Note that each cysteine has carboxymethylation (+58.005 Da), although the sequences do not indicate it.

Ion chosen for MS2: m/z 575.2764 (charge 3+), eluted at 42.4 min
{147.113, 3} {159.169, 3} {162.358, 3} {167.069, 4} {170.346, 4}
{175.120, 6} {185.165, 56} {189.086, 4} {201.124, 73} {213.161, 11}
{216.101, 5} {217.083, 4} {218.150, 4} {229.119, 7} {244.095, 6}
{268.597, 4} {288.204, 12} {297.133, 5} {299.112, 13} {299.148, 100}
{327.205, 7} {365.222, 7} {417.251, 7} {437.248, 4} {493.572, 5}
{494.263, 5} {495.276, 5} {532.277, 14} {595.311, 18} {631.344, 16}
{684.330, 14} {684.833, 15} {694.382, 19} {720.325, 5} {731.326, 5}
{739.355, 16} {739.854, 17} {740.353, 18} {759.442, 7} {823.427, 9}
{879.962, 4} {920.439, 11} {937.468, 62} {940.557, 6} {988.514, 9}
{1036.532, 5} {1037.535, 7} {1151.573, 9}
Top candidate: DIQSEYDNKVDQ[Deamidated]LR, 99%
Modified residues: deamidation on Q12 | Chemical formula: C72H114N20O29 | Calculated monoisotopic mass: 1722.8061 Da | Bond coverage: 11 of 13 | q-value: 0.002 | Protein's organism: Mytilus edulis
Labelled peaks:
{147.113, 3}[?] {159.169, 3}[?] {162.358, 3}[?] {167.069, 4}[?] {170.346, 4}[?]
{175.120, 6}[y1+] {185.165, 56}[?] {189.086, 4}[?] {201.124, 73}[a2+] {213.161, 11}[?]
{216.101, 5}[?] {217.083, 4}[?] {218.150, 4}[?] {229.119, 7}[b2+] {244.095, 6}[?]
{268.597, 4}[?] {288.204, 12}[y2+] {297.133, 5}[?] {299.112, 13}[?] {299.148, 100}[?]
{327.205, 7}[?] {365.222, 7}[?] {417.251, 7}[y3+] {437.248, 4}[y7++] {493.572, 5}[?]
{494.263, 5}[?] {495.276, 5}[?] {532.277, 14}[y4+] {595.311, 18}[?] {631.344, 16}[y5+]
{684.330, 14}[y11++] {684.833, 15}[y11++ iso1] {694.382, 19}[?] {720.325, 5}[?] {731.326, 5}[?]
{739.355, 16}[y12-H2O++] {739.854, 17}[y12-NH3++] {740.353, 18}[y12-NH3++ iso1] {759.442, 7}[y6+] {823.427, 9}[?]
{879.962, 4}[?] {920.439, 11}[?] {937.468, 62}[?] {940.557, 6}[?] {988.514, 9}[y8+]
{1036.532, 5}[?] {1037.535, 7}[?] {1151.573, 9}[y9+]

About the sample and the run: Source organism: Mytilus edulis. Enzyme: trypsin. The mass spectrometer was Orbitrap Fusion.